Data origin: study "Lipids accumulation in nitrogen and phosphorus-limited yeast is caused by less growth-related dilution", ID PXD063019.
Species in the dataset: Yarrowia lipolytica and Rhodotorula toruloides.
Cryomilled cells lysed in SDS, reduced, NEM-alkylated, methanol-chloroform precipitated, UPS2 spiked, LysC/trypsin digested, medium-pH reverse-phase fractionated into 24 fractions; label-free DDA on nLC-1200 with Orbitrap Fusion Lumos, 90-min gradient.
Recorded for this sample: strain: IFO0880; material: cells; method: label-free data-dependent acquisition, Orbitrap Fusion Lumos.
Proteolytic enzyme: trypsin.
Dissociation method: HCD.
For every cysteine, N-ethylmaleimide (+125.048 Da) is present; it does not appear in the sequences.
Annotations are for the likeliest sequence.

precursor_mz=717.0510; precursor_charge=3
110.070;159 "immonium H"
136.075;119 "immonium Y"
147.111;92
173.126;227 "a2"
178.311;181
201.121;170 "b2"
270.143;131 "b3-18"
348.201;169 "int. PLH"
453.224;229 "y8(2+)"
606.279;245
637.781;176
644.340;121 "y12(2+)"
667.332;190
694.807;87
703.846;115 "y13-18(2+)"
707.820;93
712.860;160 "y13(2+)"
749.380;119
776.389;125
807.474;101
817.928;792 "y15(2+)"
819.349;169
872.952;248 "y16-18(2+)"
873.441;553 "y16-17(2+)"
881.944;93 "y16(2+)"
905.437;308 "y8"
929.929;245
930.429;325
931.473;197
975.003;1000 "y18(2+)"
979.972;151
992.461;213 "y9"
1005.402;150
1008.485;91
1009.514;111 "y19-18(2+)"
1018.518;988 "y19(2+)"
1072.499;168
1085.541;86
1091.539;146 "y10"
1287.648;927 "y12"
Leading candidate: ISSVQPLHPVVSPAGNVYER
Probability: 0.90
Mods: none
Molecular formula: C96H153N27O29
Calculated monoisotopic mass: 2148.1328 Da
Precursor error: -0.7 ppm
Measured neutral mass: 2148.131 Da
Termini: one end was not made by the enzyme